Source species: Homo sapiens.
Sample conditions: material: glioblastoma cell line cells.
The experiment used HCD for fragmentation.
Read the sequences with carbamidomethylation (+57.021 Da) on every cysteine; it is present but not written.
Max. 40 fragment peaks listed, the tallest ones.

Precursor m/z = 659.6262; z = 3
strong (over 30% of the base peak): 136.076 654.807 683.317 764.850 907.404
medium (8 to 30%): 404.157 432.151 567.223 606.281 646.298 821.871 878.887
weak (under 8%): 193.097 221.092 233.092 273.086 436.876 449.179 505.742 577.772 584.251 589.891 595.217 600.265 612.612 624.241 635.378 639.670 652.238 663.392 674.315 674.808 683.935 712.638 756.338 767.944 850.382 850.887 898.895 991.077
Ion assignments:
| m/z | ion |
|---|---|
| 505.742 | y11²⁺ |
| 577.772 | y13²⁺ +GS |
| 606.281 | y14²⁺ +G |
| 654.807 | y15²⁺ +P |
| 683.317 | y16²⁺ +G |
| 764.850 | y17²⁺ +Y |
| 821.871 | y18²⁺ +N |
| 850.382 | y19²⁺ +G |
| 878.887 | y20²⁺ +G |
| 907.404 | y21²⁺ +G |
| 221.092 | b2 +YG |
| 449.179 | b5 +GGN |
| 646.298 | y15-NH3²⁺ |
| 674.315 | y16-H2O²⁺ |
| 674.808 | y16-NH3²⁺ |
| 756.338 | y17-NH3²⁺ |
| 898.895 | y21-NH3²⁺ |
| 432.151 | b5-NH3 |
| 595.217 | b6-NH3 |
| 652.238 | b7-NH3 |
| 193.097 | a2 |
| 136.076 | imm. Y |
| 850.887 | y19²⁺ iso1 |
Candidate peptides: {"YGGGNYGPGGSGGSGGYGGRSR": "very likely"}
Molecular formula: C81H117N29O30 | Monoisotopic mass: 1975.8521 Da | Mass error: +2.4 ppm | From protein: Heterogeneous nuclear ribonucleoproteins A2/B1 (HNRNPA2B1, P22626) | Taxon: Homo sapiens